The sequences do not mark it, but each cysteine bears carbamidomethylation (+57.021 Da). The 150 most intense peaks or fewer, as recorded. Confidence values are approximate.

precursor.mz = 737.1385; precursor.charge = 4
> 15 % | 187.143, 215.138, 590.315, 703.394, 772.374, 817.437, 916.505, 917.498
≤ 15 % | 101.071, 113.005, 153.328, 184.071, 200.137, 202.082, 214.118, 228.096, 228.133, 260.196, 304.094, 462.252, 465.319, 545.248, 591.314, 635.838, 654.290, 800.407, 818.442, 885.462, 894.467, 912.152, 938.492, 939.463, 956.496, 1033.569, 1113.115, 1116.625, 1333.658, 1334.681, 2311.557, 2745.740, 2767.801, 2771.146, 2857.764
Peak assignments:
260.20,y2
462.25,y4
590.32,y6
703.39,y7
817.44,y8
916.51,y9
1116.63,y11
1333.66,y13
215.14,b2
545.25,b5
772.37,b7
885.46,b8
956.50,b9
800.41,y8-NH3
938.49,b9-H2O
939.46,b9-NH3
187.14,a2
184.07,internal NS-H2O
200.14,internal NL-CO
202.08,internal NS
214.12,internal VN
228.13,internal NL
591.31,y6 M+1
818.44,y8 M+1
Best match: TISENLNLALNSASAIGCTVVNIGASDLK, 90%
Explained intensity: 78% | Bond coverage: 13 of 28 | Order not fixed by the main ion series: T1-I2, S3-N5, L6-N7, L10-I16, G17-C18, T19-V20, G24-A25, S26-D27, L28-K29

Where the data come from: The material is from Homo sapiens. Sample details: fraction: 09. Peptide fragmentation: HCD.